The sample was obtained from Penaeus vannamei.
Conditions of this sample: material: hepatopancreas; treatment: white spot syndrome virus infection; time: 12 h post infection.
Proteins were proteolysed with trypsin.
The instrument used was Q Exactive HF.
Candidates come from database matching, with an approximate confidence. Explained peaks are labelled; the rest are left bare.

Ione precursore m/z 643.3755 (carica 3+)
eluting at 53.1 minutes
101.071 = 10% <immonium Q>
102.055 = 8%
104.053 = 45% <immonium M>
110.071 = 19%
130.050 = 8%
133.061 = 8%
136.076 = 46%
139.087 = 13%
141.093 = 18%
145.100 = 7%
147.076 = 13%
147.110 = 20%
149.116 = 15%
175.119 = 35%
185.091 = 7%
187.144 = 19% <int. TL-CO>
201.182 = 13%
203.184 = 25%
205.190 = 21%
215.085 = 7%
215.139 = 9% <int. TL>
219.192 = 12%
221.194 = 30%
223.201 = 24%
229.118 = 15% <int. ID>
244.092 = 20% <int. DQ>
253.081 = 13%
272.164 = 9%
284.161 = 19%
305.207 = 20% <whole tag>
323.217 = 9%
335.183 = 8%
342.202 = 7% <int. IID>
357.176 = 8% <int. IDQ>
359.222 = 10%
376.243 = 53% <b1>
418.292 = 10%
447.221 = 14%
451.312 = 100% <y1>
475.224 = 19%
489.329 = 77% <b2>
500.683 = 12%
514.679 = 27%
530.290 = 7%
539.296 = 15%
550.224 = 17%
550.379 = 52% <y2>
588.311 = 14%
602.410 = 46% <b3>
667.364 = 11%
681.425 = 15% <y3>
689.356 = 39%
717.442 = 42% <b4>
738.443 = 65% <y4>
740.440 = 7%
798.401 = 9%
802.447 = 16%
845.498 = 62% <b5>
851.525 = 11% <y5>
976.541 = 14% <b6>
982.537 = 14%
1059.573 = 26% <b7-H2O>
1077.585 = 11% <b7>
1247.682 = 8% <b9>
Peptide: (+304.21)-AIIDQMTLGMVK(+304.21)
How sure: firm
PTMs: an iTRAQ 8-plex tag on the N-terminus and an iTRAQ 8-plex tag on K12 | Theoretical neutral mass: 1927.1096 Da | Mass error: -2.6 ppm | Explained intensity: 53% | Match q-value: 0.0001 | Taxon: Penaeus vannamei | Precursor neutral mass: 1927.105 Da